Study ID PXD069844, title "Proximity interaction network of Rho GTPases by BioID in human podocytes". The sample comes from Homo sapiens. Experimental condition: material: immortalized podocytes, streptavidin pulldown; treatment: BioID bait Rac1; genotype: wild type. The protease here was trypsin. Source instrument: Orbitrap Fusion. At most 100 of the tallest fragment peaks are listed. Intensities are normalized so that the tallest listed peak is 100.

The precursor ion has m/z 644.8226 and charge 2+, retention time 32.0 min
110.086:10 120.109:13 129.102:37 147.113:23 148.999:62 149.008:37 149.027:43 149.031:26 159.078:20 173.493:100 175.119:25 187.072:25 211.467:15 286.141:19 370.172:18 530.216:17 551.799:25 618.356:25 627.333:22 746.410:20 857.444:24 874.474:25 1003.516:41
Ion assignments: 129.102 (y1-H2O); 147.113 (y1); 159.078 (a2); 187.072 (b2); 286.141 (b3); 551.799 (y9²⁺); 618.356 (y5); 746.410 (y6); 857.444 (y7-NH3); 874.474 (y7); 1003.516 (y8)
Top hit: DAVEQQGEVK(+58.01)K, 70%; else other, 30%
Neutral mass: 1287.631 Da